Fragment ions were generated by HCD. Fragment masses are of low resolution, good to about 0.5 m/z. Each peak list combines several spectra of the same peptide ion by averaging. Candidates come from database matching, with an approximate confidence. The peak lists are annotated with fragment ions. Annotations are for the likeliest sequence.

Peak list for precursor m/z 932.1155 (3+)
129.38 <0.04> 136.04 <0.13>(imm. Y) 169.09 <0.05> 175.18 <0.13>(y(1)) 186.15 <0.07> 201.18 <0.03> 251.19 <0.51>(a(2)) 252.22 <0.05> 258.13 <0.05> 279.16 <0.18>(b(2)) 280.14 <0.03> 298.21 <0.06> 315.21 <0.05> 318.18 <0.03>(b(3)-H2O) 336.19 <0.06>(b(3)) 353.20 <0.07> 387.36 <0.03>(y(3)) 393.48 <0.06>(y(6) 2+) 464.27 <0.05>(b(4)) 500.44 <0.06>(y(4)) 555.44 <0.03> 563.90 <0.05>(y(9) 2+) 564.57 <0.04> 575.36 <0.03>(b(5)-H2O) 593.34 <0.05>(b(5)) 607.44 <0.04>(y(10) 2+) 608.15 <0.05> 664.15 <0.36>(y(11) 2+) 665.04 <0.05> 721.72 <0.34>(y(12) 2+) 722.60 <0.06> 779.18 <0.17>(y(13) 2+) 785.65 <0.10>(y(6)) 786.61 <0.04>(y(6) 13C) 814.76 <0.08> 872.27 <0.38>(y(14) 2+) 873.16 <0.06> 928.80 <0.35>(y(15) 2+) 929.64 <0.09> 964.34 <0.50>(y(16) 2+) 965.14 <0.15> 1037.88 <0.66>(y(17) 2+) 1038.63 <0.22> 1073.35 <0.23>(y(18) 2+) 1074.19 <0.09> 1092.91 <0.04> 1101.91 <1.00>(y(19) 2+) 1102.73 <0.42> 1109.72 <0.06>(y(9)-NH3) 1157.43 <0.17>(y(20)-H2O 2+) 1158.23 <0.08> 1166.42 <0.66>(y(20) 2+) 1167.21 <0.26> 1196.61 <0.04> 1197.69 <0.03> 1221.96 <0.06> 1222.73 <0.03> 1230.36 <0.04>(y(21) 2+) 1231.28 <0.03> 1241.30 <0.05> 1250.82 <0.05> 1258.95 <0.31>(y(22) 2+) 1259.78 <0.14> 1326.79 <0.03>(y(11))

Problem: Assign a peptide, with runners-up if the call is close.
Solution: DYGQEGAFALWDDLSPEDRELLVR, probability 99%

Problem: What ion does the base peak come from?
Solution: The annotation at m/z 1101.91 is y(19) 2+, which stands for the last 19 residues (GAFALWDDLSPEDRELLVR), charge 2+.

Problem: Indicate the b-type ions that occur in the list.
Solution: b2, b3, b4 and b5.

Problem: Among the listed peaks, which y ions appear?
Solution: y1, y3, y4, y6, y9, y10, y11, y12, y13, y14, y15, y16, y17, y18, y19, y20, y21 and y22.

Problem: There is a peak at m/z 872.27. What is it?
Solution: At m/z 872.27: y(14) 2+, corresponding to the last 14 residues (WDDLSPEDRELLVR), charge 2+.